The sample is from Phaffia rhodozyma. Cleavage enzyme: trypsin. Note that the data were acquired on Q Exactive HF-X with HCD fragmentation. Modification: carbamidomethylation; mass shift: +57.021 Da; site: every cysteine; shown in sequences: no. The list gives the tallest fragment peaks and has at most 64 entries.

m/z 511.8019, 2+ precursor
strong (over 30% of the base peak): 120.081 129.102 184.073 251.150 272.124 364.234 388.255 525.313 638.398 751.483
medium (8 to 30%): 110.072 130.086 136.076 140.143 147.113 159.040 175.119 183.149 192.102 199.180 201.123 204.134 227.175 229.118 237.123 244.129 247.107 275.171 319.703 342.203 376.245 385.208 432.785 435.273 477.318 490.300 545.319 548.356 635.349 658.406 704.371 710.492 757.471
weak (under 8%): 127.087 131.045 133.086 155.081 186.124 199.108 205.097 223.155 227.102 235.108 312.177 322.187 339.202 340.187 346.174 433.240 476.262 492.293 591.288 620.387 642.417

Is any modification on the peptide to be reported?
Modified: yes (carbamylation on the N-terminus).

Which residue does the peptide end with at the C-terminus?
Lysine (K)

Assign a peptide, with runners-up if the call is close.
(carb)-DLILHLAGK, probability 0.85

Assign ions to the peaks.
147.113 y_1; 204.134 y_2; 275.171 y_3; 388.255 y_4; 525.313 y_5; 638.398 y_6; 319.703 y_6(2+); 751.483 y_7; 376.245 y_7(2+); 432.785 y_8(2+); 159.040 b_1; 272.124 b_2; 385.208 b_3; 635.349 b_5; 129.102 y_1-H2O; 130.086 y_1-NH3; 186.124 y_2-H2O; 131.045 a_1; 244.129 a_2; 199.180 int LI-CO; 223.155 int LH-CO; 227.175 int LI; 251.150 int LH; 322.187 int HLA; 364.234 int ILH; 435.273 int LHLA; 477.318 int LILH; 110.072 immonium H

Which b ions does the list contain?
b1, b2, b3 and b5.